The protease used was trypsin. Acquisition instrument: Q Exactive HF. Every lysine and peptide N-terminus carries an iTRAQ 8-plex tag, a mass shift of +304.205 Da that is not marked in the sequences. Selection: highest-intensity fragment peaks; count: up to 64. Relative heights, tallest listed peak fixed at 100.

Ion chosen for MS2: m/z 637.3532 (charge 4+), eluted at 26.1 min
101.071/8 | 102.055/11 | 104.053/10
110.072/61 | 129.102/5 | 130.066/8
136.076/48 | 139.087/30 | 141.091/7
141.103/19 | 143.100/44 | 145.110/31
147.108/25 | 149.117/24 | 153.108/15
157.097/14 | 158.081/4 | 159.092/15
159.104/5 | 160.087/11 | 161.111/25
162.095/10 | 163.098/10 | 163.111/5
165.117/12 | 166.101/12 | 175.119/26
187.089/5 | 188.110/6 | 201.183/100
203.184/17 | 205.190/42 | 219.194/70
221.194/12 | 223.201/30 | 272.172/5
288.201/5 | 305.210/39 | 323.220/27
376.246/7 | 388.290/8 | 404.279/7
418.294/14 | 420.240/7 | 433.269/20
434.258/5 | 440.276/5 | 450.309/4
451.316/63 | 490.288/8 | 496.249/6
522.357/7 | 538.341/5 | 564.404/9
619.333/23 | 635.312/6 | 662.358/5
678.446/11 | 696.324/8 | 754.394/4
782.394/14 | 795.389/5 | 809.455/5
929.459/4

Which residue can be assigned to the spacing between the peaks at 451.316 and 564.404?
Peak-to-peak difference 113.088; matches leucine or isoleucine (L/I), residue mass 113.084.

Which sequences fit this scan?
QGEYFNDKFMNLK, very strong, 99%

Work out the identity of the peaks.
Imm-Q at 101.071, Imm-E at 102.055, Imm-M at 104.053, Imm-Y at 136.076, tag ion at 305.210, b1 at 433.269, y1 at 451.316, b2 at 490.288, y2 at 564.404, b3 at 619.333, y3 at 678.446, b4 at 782.394, y8^2+ at 809.455, b5 at 929.459